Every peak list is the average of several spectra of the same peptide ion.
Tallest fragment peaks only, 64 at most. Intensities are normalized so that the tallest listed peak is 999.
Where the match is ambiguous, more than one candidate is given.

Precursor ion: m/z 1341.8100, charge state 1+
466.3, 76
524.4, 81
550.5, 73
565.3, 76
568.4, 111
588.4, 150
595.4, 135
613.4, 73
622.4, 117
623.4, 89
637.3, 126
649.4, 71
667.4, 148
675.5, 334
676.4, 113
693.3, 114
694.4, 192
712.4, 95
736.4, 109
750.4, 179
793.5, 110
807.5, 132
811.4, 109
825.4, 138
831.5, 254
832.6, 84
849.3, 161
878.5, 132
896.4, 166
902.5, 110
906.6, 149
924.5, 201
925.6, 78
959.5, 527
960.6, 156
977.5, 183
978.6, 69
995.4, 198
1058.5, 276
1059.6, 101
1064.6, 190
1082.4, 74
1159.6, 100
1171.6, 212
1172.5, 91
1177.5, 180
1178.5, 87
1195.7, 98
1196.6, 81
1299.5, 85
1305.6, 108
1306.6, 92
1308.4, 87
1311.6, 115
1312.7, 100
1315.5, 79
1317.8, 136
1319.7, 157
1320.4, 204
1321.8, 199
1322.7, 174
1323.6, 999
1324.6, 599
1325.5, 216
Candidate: VAIVGAGVSGLASIK
Confidence in the match: high, 99%
Molecular formula: C60H108N16O18
Calculated mass: 1340.8028 Da
Bonds covered: 12 of 14
Protein: Flavin-containing monooxygenase 1 (Fmo1, P36365)
Location: 5-19
Species: Rattus norvegicus
Residues the ladder does not order: V1-A2, S13-I14
Annotated peaks:
466.3, 76 = n/a
524.4, 81 = n/a
550.5, 73 = n/a
565.3, 76 = n/a
568.4, 111 = b7
588.4, 150 = y6
595.4, 135 = n/a
613.4, 73 = n/a
622.4, 117 = n/a
623.4, 89 = n/a
637.3, 126 = n/a
649.4, 71 = b8-H2O
667.4, 148 = b8
675.5, 334 = y7
676.4, 113 = y7 iso1
693.3, 114 = n/a
694.4, 192 = n/a
712.4, 95 = n/a
736.4, 109 = b9-H2O
750.4, 179 = n/a
793.5, 110 = b10-H2O
807.5, 132 = n/a
811.4, 109 = b10
825.4, 138 = n/a
831.5, 254 = y9
832.6, 84 = y9 iso1
849.3, 161 = n/a
878.5, 132 = n/a
896.4, 166 = n/a
902.5, 110 = y10
906.6, 149 = b11-H2O
924.5, 201 = b11
925.6, 78 = b11 iso1
959.5, 527 = y11
960.6, 156 = y11 iso1
977.5, 183 = b12-H2O
978.6, 69 = b12-H2O iso1
995.4, 198 = b12
1058.5, 276 = y12
1059.6, 101 = y12 iso1
1064.6, 190 = b13-H2O
1082.4, 74 = n/a
1159.6, 100 = n/a
1171.6, 212 = y13
1172.5, 91 = y13 iso1
1177.5, 180 = b14-H2O
1178.5, 87 = b14-H2O iso1
1195.7, 98 = b14
1196.6, 81 = b14 iso1
1299.5, 85 = n/a
1305.6, 108 = n/a
1306.6, 92 = n/a
1308.4, 87 = n/a
1311.6, 115 = n/a
1312.7, 100 = n/a
1315.5, 79 = n/a
1317.8, 136 = n/a
1319.7, 157 = n/a
1320.4, 204 = n/a
1321.8, 199 = n/a
1322.7, 174 = n/a
1323.6, 999 = precursor-H2O
1324.6, 599 = n/a
1325.5, 216 = n/a

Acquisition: The sample derives from Rattus norvegicus. Fragment ions were generated by CID. Fragment m/z values are accurate only to about 0.5.